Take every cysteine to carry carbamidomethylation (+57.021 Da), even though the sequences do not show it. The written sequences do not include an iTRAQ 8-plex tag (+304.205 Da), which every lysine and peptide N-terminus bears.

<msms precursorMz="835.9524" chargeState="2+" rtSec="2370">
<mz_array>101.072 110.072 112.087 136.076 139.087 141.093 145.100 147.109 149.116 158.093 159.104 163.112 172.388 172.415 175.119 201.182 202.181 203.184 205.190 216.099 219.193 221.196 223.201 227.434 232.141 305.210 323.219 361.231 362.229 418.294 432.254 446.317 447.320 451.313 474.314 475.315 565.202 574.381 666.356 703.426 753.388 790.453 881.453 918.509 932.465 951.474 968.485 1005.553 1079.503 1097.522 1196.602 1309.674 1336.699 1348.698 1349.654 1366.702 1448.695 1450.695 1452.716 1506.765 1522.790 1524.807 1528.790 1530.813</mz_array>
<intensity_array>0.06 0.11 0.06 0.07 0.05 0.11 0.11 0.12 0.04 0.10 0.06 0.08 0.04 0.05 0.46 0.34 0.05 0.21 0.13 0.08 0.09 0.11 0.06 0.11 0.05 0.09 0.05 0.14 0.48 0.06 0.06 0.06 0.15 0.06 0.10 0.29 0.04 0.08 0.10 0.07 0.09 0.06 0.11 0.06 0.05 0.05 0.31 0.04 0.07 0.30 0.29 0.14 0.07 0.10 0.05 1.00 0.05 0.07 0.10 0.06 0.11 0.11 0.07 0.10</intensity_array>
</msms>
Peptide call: GLVESQSSFGSLR, 99%
Modifications: only the fixed ones | Formula: C65[13C]7H119N20[15N]O24 | Calculated monoisotopic mass: 1669.8942 Da | Precursor error: -2.4 ppm | Intensity explained: 57% | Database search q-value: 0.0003 | Precursor neutral mass: 1669.890 Da
Ions assigned: immonium Q 101.072, immonium R-NH3 112.087, y1-NH3 158.093, y1 175.119, internal SQ 216.099, whole tag 305.210, b1 362.229, y4 432.254, a2 447.320, b2 475.315, b3 574.381, y6 666.356, b4 703.426, y7 753.388, b5 790.453, y8 881.453, b6 918.509, y9 968.485, b7 1005.553, y10-H2O 1079.503, y10 1097.522, y11 1196.602, y12 1309.674, b11-NH3 1366.702

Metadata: The analysed material came from Capra hircus. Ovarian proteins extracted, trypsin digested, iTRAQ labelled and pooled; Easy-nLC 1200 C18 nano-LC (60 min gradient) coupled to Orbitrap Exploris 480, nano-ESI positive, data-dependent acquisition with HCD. Recorded for this sample: strain: Anhui white goat; material: ovary; itraq mix: prepubertal and pubertal ovaries. The protease used was trypsin.